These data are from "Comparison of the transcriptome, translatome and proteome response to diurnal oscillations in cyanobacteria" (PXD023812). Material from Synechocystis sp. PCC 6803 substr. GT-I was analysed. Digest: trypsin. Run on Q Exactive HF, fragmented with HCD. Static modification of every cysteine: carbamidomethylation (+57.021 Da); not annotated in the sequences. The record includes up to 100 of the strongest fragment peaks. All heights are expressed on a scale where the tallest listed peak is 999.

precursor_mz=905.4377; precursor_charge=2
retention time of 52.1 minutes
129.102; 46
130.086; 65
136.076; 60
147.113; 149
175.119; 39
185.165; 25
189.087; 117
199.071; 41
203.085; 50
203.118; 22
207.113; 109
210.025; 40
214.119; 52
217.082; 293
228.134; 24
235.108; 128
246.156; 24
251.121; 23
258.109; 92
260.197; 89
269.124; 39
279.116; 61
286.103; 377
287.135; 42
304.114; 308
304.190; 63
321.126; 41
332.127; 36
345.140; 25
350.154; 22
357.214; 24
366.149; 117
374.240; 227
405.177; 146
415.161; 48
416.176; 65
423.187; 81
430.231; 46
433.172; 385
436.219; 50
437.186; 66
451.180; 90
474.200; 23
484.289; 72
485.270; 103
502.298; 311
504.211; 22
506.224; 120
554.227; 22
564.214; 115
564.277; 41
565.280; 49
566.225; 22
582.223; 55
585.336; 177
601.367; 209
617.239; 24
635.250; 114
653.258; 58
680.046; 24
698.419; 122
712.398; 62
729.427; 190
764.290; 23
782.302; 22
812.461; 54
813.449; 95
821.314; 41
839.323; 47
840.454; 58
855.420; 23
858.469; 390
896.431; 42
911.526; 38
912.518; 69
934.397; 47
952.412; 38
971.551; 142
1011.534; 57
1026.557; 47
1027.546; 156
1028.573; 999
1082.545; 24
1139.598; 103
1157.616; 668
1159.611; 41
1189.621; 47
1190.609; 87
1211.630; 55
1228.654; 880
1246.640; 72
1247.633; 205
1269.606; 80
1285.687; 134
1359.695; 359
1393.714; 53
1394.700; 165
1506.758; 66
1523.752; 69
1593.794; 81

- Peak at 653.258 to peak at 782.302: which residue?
  The two peaks differ by 129.044; this matches glutamate (E), residue mass 129.043.

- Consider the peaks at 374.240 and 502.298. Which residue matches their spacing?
  Gap 128.058: glutamine (Q), residue mass 128.059.

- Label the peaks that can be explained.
  y1 (147.113); y2 (260.197); y3 (374.240); y4 (502.298); y5 (601.367); y6 (729.427); y7 (858.469); y8 (971.551); y9 (1028.573); y10 (1157.616); y11 (1228.654); y12 (1359.695); y13 (1506.758); y14 (1593.794); b2 (217.082); b3 (304.114); b4 (451.180); b5 (582.223); b6 (653.258); b7 (782.302); b8 (839.323); b9 (952.412); y1-H2O (129.102); y1-NH3 (130.086); y3-NH3 (357.214); y4-H2O (484.289); y4-NH3 (485.270); y6-NH3 (712.398); y7-H2O (840.454); y10-H2O (1139.598); y11-NH3 (1211.630); b2-H2O (199.071); b3-H2O (286.103); b4-H2O (433.172); b5-H2O (564.214); b6-H2O (635.250); b7-H2O (764.290); b8-H2O (821.314); b9-H2O (934.397); a2 (189.087); a4 (423.187); a5 (554.227); precursor-H2O(2+) (896.431); internal-MA (203.085); internal-SF-CO (207.113); internal-QV (228.134); internal-SF (235.108); internal-FM-CO (251.121); internal-EQ (258.109); internal-FM (279.116); internal-MAE (332.127); internal-FMA (350.154); internal-SFM (366.149); internal-SFMA (437.186)

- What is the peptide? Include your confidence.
  SESFMAEGLEQVQNLK, 99%